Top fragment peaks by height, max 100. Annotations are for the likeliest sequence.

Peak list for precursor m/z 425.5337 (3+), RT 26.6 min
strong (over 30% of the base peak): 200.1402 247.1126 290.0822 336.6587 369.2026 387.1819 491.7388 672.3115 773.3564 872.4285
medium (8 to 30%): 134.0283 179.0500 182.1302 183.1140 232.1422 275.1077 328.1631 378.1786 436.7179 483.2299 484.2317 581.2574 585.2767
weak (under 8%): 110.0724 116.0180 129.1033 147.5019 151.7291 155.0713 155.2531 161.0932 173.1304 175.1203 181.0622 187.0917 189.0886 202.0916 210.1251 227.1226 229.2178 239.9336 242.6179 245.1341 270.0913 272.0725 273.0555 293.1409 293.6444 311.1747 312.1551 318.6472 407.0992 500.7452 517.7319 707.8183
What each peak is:
- 175.1203: y1
- 232.1422: y2
- 369.2026: y3
- 484.2317: y4
- 242.6179: y4++
- 585.2767: y5
- 293.1409: y5++
- 672.3115: y6
- 336.6587: y6++
- 773.3564: y7
- 387.1819: y7++
- 872.4285: y8
- 436.7179: y8++
- 581.2574: y10++
- 378.1786: y7-H2O++
- 161.0932: int(TS-CO)
- 189.0886: int(TS)
- 290.0822: int(C[Carbamidomethyl]Q[Deamidated])
- 110.0724: imm(H)
Call: LC[Carbamidomethyl]Q[Deamidated]VTSTDHGR (confidence 99%)
Mods: carbamidomethylation on C2 and deamidation on Q3 | Precursor error: +5.6 ppm | Matched intensity: 57% | Bond coverage: 9 of 10 | Source protein: Sialidase-2 (NEU2, Q9Y3R4) | Protein positions: 124-134 | Residues whose order the peaks leave open: C2-Q3

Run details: Source organism: Homo sapiens. Cleaved with trypsin. Fragmentation was carried out by HCD.